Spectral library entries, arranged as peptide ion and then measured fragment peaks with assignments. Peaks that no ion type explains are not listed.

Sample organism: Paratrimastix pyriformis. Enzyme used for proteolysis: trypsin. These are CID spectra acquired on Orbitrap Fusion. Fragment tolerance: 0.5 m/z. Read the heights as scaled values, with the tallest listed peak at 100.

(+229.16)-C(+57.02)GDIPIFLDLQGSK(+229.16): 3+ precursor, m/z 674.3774
[324.70 6] (y4^2)
[376.22 47] (y1)
[463.23 37] (y2)
[516.72 30] (b7^2)
[520.29 100] (y3)
[521.31 12] (y3+i)
[562.20 51] (b3)
[563.27 8] (b3+i)
[573.42 29] (b8^2)
[630.78 38] (b9^2)
[648.36 38] (y4)
[649.33 6] (y4+i)
[687.34 45] (b10^2)
[751.24 9] (b11^2)
[761.29 29] (y5)
[780.02 72] (b12^2)
[823.55 32] (b13^2)
[876.63 9] (y6)
[885.48 41] (b6)
[1032.59 12] (b7)
[1145.78 11] (b8)
[1260.76 13] (b9)
[1261.65 3] (b9+i)
Probability correct: 0.99

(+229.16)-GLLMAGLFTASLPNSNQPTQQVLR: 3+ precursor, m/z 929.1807
[516.96 18] (b8^2)
[644.34 13] (b4)
[646.49 13] (b11^2)
[682.53 13] (y12-H2O^2)
[691.62 89] (y12^2)
[694.19 59] (b12-H2O^2)
[748.31 19] (y13^2)
[772.51 22] (b6)
[841.48 78] (y7)
[842.60 34] (y7+i)
[877.83 8] (y16^2)
[885.55 29] (b7)
[886.48 20] (b7+i)
[969.51 10] (y8)
[972.99 28] (b17^2)
[1032.59 19] (b8)
[1033.66 11] (b8+i)
[1204.76 12] (b10)
[1205.81 11] (b10+i)
[1291.80 16] (b11)
[1292.82 12] (b11+i)
[1306.42 10] (b23^2)
[1381.78 100] (y12)
[1382.78 68] (y12+i)
[1404.85 35] (b12)
[1405.96 25] (b12+i)
Probability correct: 0.99